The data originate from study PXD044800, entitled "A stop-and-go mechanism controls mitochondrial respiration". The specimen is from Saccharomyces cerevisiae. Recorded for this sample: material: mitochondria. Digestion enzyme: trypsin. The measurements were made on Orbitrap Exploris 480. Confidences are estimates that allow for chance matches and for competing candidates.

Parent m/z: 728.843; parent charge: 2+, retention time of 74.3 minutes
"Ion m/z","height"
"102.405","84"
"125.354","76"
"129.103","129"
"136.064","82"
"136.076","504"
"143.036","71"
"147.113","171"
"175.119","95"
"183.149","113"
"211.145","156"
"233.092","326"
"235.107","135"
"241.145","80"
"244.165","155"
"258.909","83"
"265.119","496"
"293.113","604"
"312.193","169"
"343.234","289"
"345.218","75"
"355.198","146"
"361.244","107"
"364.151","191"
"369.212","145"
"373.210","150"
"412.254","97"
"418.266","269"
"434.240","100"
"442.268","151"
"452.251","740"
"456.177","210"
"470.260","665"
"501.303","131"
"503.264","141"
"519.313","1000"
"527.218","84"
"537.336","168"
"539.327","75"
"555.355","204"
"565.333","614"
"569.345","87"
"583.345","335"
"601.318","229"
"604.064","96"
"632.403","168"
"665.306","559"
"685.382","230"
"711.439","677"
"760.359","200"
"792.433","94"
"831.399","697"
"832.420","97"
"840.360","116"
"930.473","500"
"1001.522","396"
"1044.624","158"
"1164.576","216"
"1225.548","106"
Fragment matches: nothing assigned
Possible identities: unassigned
Measured neutral mass: 1455.671 Da